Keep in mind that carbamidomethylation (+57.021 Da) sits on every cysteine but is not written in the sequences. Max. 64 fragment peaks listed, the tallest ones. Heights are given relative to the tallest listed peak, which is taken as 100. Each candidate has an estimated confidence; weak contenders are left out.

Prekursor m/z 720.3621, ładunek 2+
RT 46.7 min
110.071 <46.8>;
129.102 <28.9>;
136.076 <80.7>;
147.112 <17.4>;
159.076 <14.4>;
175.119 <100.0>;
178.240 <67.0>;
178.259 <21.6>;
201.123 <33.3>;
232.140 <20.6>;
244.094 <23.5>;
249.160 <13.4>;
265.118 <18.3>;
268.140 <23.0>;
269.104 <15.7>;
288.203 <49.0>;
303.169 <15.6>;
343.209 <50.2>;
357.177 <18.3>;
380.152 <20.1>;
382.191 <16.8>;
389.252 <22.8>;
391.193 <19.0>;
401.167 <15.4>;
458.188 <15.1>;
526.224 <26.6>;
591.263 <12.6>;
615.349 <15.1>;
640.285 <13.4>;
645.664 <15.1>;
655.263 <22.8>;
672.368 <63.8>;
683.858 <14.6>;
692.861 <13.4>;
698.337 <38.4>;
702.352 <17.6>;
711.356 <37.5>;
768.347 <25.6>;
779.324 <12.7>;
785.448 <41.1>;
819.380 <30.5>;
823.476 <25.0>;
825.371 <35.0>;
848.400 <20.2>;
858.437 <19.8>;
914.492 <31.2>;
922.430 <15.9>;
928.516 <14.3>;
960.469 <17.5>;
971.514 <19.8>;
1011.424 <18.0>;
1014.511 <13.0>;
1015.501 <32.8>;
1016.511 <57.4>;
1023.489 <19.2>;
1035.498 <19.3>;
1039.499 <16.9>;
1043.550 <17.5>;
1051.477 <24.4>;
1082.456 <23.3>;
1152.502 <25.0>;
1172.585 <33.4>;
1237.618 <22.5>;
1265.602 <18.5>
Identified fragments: 175.119 = y1, 268.140 = b2, 288.203 = y2, 380.152 = b3-17, 389.252 = y3, 526.224 = b4, 615.349 = y5, 655.263 = b5, 672.368 = y6, 711.356 = p-18(2+), 768.347 = b6, 785.448 = y7, 825.371 = b7, 914.492 = y8, 922.430 = b8, 1043.550 = y9, 1051.477 = b9, 1152.502 = b10, 1172.585 = y10, 1265.602 = b11
Shortlist:
* [-17.0265]-QREEELGPETLR - 99%
Modifications: cyclisation to pyroglutamate on the N-terminus
Chemical formula: C60H98N18O23
Calculated monoisotopic mass: 1438.7052 Da
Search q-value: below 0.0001
Residues whose order the peaks leave open: Q1-R2

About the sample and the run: Species: Moorella thermoacetica ATCC 39073. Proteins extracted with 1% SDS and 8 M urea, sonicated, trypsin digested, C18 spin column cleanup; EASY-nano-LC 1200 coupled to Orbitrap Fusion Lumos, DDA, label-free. Sample conditions: strain: ATCC 39073. The proteins were cleaved with trypsin. Peptides were fragmented with HCD and the spectra were recorded on Orbitrap Fusion Lumos.